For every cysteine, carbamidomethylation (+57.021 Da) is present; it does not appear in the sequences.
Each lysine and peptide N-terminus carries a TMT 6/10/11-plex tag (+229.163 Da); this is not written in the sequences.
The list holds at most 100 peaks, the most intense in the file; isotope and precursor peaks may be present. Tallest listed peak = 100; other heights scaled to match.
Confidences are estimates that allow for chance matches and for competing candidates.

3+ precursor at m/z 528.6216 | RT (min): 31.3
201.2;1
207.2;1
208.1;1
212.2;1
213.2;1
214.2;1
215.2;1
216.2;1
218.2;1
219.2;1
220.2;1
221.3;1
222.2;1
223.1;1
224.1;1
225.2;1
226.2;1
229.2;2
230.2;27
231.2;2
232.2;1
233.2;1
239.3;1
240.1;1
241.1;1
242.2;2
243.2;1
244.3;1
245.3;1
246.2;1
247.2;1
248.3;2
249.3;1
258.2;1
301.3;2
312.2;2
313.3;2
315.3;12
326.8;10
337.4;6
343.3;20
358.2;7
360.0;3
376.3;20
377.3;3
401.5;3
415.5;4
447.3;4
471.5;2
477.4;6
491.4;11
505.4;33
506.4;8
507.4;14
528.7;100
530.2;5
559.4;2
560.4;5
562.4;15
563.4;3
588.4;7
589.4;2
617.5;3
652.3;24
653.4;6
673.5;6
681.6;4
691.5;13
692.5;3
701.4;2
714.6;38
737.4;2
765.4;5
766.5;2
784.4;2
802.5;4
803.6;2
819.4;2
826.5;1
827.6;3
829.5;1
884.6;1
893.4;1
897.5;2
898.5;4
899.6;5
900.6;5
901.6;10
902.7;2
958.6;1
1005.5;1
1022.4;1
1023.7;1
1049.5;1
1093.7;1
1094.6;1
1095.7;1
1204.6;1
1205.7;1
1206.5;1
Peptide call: AGFM[Oxidation]LQEADK
Estimated confidence: almost certain, 99%
Formula: C64[13C]8H116N14[15N]2O21S; Precursor error: -0.1 ppm; Matched intensity: 35%; Backbone bonds with an ion: 8 of 9; From protein: Plastin-1 (Pls1, Q3V0K9); Location: 336-345; Order taken from the database: G2-F3
Annotated peaks: 301.3 b1, 326.8 b4(2+), 376.3 y1, 377.3 y1+i, 447.3 b6(2+), 477.4 a3, 491.4 y2, 505.4 b3, 506.4 b3+i, 562.4 y3, 563.4 y3+i, 652.3 b4, 653.4 b4+i, 673.5 y4-H2O, 691.5 y4, 692.5 y4+i, 765.4 b5, 766.5 b5+i, 802.5 y5-NH3, 803.6 y5-NH3+i, 819.4 y5, 893.4 b6

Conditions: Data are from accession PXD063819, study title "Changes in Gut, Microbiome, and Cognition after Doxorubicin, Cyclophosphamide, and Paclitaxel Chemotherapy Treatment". Origin (species): Mus musculus. The protein sample was treated with trypsin for digestion. Which instrument? Orbitrap Eclipse. MS2 resolution: low (0.5 m/z tolerance).